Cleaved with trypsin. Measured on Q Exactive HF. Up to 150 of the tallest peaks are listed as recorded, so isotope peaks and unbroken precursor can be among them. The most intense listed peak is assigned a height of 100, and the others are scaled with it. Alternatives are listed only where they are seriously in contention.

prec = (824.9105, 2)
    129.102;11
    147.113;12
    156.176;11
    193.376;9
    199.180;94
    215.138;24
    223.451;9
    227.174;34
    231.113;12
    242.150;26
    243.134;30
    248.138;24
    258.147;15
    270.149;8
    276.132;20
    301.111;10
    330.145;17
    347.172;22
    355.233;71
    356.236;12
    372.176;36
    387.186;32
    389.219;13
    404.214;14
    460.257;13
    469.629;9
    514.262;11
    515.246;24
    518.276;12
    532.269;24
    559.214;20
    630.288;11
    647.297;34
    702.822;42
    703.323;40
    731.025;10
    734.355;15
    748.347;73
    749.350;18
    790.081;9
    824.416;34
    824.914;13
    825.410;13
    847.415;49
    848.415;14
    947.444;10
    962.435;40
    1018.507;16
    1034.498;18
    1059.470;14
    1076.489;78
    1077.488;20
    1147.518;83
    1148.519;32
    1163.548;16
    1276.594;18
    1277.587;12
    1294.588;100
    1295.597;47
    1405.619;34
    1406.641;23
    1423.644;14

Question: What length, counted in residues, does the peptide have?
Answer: It contains 14 residues.

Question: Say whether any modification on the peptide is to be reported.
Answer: No, nothing to report.

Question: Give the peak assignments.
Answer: y1 = 147.11 | y3 = 404.21 | y4 = 532.27 | y5 = 647.30 | y6 = 748.35 | y7 = 847.42 | y8 = 962.44 | y9 = 1076.49 | y10 = 1147.52 | y11 = 1294.59 | b2 = 227.17 | b3 = 355.23 | y1-H2O = 129.10 | y2-H2O = 258.15 | y3-NH3 = 387.19 | y4-H2O = 514.26 | y4-NH3 = 515.25 | y9-NH3 = 1059.47 | y11-H2O = 1276.59 | y12-NH3 = 1405.62 | y12-H2O++ = 702.82 | a2 = 199.18 | precursor++ = 824.91 | int. IQ = 242.15 | int. QF-CO = 248.14 | int. QF = 276.13 | int. QFA = 347.17 | int. IQF = 389.22 | int. IQFA = 460.26 | b3 isotope = 356.24 | y12-H2O++ isotope = 703.32 | y6 isotope = 749.35 | precursor++ isotope = 825.41 | y7 isotope = 848.42 | y9 isotope = 1077.49 | y10 isotope = 1148.52 | y11-H2O isotope = 1277.59 | y11 isotope = 1295.60

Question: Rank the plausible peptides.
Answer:
#1 IIQFANDVTDQQEK: 99%

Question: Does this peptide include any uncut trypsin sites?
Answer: No, none.

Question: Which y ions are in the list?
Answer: y1, y3, y4, y5, y6, y7, y8, y9, y10 and y11.